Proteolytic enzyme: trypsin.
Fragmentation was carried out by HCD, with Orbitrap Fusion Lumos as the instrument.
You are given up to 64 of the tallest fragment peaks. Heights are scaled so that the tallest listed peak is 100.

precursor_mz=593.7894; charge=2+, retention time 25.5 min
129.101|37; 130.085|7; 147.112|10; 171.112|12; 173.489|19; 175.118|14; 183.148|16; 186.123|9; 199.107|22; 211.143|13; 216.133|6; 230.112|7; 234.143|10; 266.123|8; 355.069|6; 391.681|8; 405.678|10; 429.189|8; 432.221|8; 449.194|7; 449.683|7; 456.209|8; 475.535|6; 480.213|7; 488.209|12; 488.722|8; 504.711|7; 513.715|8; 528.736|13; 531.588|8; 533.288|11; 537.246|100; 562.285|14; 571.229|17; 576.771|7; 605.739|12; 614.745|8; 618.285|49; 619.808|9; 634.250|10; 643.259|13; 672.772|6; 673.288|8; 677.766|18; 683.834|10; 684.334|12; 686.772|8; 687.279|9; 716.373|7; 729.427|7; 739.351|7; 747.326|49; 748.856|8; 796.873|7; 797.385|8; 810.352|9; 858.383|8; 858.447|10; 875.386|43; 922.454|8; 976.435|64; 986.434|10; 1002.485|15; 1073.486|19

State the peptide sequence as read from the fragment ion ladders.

Charge 2+ and m/z 593.7894 put the neutral mass of the precursor at 1185.564 Da.

With water plus a proton (19.018) as the starting point, the y ladder from the C-terminus reads:
y1 175.118: +156.100 = R
y3 432.221: +257.103 = a gap (could be A + W, or C(+57.02) + P, or E + Q, in either order)
y 618.285: +186.064 = a gap (could be W, or A + D, or E + G, in either order)
y 747.326: +129.041 = E
y 875.386: +128.060 = Q
y 976.435: +101.049 = T
y 1073.486: +97.051 = P
From the final y ion to the whole peptide (MH+): 113.09 = L/I

Reading, N- to C-terminus: LPTQE{186.064}{257.103}R (unresolved stretches are given as masses). Any L could be I.

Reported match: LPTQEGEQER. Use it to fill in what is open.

186.064: GE, 186.064 by calculation
257.103: QE, 257.101 by calculation
Calculated mass 1185.563 Da; observed 1185.564 Da.

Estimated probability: 0.99
Assignments: int. PT-28 (171.112) | y1 (175.118) | a2 (183.148) | int. PT (199.107) | b2 (211.143) | int. TQ (230.112) | y7-18^2+ (429.189) | y3 (432.221) | int. PTQE (456.209) | y8^2+ (488.722) | y9-17^2+ (528.736) | y9^2+ (537.246) | y5 (618.285) | y6 (747.326) | y7 (875.386) | y8 (976.435) | y9 (1073.486)